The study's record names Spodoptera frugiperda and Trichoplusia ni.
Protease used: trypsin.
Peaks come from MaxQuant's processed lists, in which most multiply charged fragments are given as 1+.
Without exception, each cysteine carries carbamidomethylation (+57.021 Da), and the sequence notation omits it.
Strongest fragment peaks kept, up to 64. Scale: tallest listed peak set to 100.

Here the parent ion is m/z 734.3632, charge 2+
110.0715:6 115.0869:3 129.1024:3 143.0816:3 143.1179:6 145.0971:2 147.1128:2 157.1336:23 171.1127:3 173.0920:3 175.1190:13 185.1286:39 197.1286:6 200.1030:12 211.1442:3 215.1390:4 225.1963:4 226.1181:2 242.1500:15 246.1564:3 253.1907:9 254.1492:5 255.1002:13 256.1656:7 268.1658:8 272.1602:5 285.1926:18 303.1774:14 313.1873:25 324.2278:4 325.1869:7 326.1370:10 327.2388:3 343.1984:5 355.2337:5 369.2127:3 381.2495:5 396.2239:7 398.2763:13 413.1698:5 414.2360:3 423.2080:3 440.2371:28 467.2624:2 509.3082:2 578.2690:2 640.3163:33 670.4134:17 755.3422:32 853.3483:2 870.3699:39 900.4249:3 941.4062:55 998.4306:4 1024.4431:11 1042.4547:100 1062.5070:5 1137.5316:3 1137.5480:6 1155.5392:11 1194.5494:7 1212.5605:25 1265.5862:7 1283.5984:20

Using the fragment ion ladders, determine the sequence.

In neutral form, the 2+ precursor at m/z 734.3632 has a mass of 1466.712 Da.

For the y series, read from the C-terminus and start from water plus a proton (19.018):
y1 175.1190: +156.1012 = R
y2 246.1564: +71.0374 = A
y3 303.1774: +57.0210 = G
y4 440.2371: +137.0597 = H
y6 640.3163: +200.0792 = possibly A + E (order not shown)
y7 755.3422: +115.0259 = D
y8 870.3699: +115.0277 = D
y9 941.4062: +71.0363 = A
y10 1042.4547: +101.0485 = T
y11 1155.5392: +113.0845 = L/I
y12 1212.5605: +57.0213 = G
y13 1283.5984: +71.0379 = A
Remaining mass between the last y ion and MH+: 184.12 = possibly A + L/I (order not shown)

b ions: N-terminus first, starting mass one proton (1.007):
b2 185.1286: +184.1213 = possibly A + L/I (order not shown)
b3 256.1656: +71.0370 = A
b4 313.1873: +57.0217 = G

Result: {184.1213}AGLTADD{200.0792}HGAR, incomplete where a mass is shown. L is written for L/I.

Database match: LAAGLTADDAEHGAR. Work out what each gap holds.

The gap of 184.1213 is LA, calculated 184.121.
The gap of 200.0792 is AE, calculated 200.080.
Total: 1466.711 Da calculated, 1466.712 Da from the precursor.

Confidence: 99%
Fragment ions: Imm-H at 110.0715, internal AA-CO at 115.0869, internal AA at 143.0816, internal GL-CO at 143.1179, internal TA-CO at 145.0971, a2 at 157.1336, internal GL at 171.1127, internal TA at 173.0920, y1 at 175.1190, b2 at 185.1286, internal LT-H2O at 197.1286, internal AAG at 200.1030, internal LT at 215.1390, internal AGL at 242.1500, y2 at 246.1564, internal GLT-H2O at 254.1492, b3 at 256.1656, internal GLT at 272.1602, a4 at 285.1926, y3 at 303.1774, b4 at 313.1873, internal AGLT at 343.1984, y4-NH3 at 423.2080, y4 at 440.2371, b6-H2O at 509.3082, y11²⁺ at 578.2690, y6 at 640.3163, y7 at 755.3422, y8-NH3 at 853.3483, y8 at 870.3699, y9 at 941.4062, y10-H2O at 1024.4431, y10 at 1042.4547, y11-H2O at 1137.5316, y11 at 1155.5392, y12-H2O at 1194.5494, y12 at 1212.5605, y13-H2O at 1265.5862, y13 at 1283.5984